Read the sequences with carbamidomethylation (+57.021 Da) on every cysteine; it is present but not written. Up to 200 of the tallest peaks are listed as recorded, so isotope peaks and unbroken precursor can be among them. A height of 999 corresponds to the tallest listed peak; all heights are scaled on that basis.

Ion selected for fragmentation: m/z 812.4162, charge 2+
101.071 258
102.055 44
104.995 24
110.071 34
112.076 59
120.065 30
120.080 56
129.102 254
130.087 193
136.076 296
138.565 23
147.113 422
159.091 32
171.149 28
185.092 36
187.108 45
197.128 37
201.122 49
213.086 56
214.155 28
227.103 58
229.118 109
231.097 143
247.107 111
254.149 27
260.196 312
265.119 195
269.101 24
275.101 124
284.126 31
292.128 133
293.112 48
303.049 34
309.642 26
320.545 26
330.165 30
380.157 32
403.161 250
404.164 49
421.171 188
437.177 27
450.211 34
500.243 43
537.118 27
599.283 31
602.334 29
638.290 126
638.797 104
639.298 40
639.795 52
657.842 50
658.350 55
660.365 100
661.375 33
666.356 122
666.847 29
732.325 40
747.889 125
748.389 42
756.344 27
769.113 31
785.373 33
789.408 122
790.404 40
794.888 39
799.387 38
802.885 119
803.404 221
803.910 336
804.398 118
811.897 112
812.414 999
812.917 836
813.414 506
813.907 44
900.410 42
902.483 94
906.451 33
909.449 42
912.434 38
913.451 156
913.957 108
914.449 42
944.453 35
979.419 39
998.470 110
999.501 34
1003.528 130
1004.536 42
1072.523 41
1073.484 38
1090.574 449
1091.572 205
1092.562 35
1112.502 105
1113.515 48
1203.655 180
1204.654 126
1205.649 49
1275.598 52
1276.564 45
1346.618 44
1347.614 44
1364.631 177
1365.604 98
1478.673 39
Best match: EYQLSTLEERDIK, 99%
PTMs: none
Formula: C70H114N18O26
Bonds covered: 10 of 12
Source protein: Keratin, type I cytoskeletal 20 (KRT20, P35900)
Protein's organism: Homo sapiens
Order not shown by the fragments: E9-D11
Ion assignments: y1 = 147.113 | y2 = 260.196 | y5 = 660.365 | y6 = 789.408 | y7 = 902.483 | y8 = 1003.528 | y9 = 1090.574 | y10 = 1203.655 | y10++ = 602.334 | y11++ = 666.356 | y12++ = 747.889 | b2 = 293.112 | b3 = 421.171 | b11 = 1364.631 | y1-H2O = 129.102 | y1-NH3 = 130.087 | y11-NH3++ = 657.842 | b2-H2O = 275.101 | b3-H2O = 403.161 | b11-H2O = 1346.618 | a1 = 102.055 | a2 = 265.119 | precursor-H2O++ = 803.404 | precursor-NH3++ = 803.910 | precursor++ = 812.414 | LS internal = 201.122 | DI internal = 229.118 | YQ internal = 292.128 | Imm-Q = 101.071 | Imm-Y = 136.076 | b3-H2O iso1 = 404.164 | y11-NH3++ iso1 = 658.350 | y12++ iso1 = 748.389 | y6 iso1 = 790.404 | precursor++ iso1 = 812.917 | precursor++ iso2 = 813.414 | y8 iso1 = 1004.536 | y9 iso1 = 1091.572 | y10 iso1 = 1204.654 | y10 iso2 = 1205.649 | b11-H2O iso1 = 1347.614

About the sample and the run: Origin (species): Homo sapiens. Sample details: material: colorectal tissue, microdissected cells (FFPE); clinical group: adenoma. How were the ions fragmented? By HCD.